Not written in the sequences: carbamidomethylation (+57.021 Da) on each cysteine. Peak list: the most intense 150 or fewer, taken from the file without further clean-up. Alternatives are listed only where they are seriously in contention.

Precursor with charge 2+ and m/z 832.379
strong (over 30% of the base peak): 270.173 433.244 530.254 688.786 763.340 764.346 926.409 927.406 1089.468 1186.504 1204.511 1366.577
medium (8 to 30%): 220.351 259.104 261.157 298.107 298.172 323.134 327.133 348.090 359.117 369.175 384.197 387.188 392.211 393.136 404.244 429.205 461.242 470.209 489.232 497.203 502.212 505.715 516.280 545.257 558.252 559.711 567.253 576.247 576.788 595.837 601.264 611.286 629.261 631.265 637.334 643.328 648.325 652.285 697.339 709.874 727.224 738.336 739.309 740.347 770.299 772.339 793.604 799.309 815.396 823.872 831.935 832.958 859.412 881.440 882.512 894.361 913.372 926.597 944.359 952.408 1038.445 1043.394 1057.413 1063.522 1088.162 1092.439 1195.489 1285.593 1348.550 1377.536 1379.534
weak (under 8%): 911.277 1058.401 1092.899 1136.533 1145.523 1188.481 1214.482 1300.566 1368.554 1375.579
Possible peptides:
1) (+26)-TGLYNYYDDEKEK	75%
Assignments: 404.24 y3 | 648.33 y5 | 763.34 y6 | 926.41 y7 | 1089.47 y8 | 1366.58 y10 | 740.35 y11²⁺ | 298.17 b3 | 461.24 b4 | 738.34 b6 | 1186.50 y9-NH3 | 1348.55 y10-H2O | 558.25 b5-NH3 | 433.24 a4 | 823.87 p-NH3²⁺ | 369.18 int(EKE-H2O) | 387.19 int(EKE) | 502.21 int(DEKE)

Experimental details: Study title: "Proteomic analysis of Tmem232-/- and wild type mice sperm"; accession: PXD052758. Species sampled: Mus musculus. Experimental condition: material: sperm from caudal epididymis; time: 8 weeks old; multiplexed genotypes: Tmem232 knockout and wild type. Digestion enzyme: trypsin. The instrument was timsTOF Pro. Charge deconvolution was applied to those fragments whose charge was readable.